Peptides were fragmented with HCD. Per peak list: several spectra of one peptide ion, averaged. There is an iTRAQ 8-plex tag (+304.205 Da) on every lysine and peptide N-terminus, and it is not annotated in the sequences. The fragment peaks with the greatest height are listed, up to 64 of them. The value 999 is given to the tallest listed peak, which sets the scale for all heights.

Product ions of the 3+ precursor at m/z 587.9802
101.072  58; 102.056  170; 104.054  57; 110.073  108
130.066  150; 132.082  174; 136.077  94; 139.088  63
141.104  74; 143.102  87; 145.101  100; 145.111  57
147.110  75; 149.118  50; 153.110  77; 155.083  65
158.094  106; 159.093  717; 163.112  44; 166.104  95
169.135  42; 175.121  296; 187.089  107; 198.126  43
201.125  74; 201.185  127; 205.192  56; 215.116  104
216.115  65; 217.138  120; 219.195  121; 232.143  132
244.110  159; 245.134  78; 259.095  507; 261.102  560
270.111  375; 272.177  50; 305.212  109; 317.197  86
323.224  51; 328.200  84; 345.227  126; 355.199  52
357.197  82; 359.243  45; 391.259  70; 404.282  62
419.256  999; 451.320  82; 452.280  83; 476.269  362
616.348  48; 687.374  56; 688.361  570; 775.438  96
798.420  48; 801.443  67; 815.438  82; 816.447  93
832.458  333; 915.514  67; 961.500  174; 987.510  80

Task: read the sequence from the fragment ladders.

Since the precursor at m/z 587.9802 has charge 3+, its neutral mass is 1760.919 Da.

y series, reading in from the C-terminus, initial value water plus a proton (19.018):
y1 175.121: +156.103 = R
y2 232.143: +57.022 = G
y3 345.227: +113.084 = L/I
y4 476.269: +131.042 = M
y6 775.438: +299.169 = a gap, perhaps L/I + W
y7 832.458: +57.020 = G
y8 961.500: +129.042 = E
Remaining mass between the last y ion and MH+: 800.43 = a gap of unknown composition

b ions read from the N-terminal end; the starting point is a proton (1.007):
b1 419.256: +418.249 = N with the terminal +304.21
b 688.361: +269.105 = a gap of unknown composition
b 801.443: +113.082 = L/I
b 987.510: +186.067 = a gap, perhaps W, or A + D, or E + G

Combined: N{269.105}LEG{299.169}MLGR. These steps give only the mass of each gap. Any L could be I.

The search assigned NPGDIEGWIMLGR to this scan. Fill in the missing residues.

269.105 = PGD (calculated 269.101)
299.169 = WI (calculated 299.163)
Total: 1760.919 Da calculated, 1760.919 Da from the precursor.

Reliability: 99%
Peak identities: 102.056 = imm E, 104.054 = imm M, 155.083 = int PG, 158.094 = y1-NH3, 159.093 = imm W, 175.121 = y1, 215.116 = y2-NH3, 216.115 = int GW-CO, 217.138 = int IM-CO, 232.143 = y2, 244.110 = int GW, 245.134 = int IM, 270.111 = int PGD, 305.212 = whole tag, 328.200 = y3-NH3, 345.227 = y3, 357.197 = int GWI, 391.259 = a1, 419.256 = b1, 476.269 = y4, 688.361 = b4, 775.438 = y6, 801.443 = b5, 815.438 = y7-NH3, 832.458 = y7, 961.500 = y8, 987.510 = b7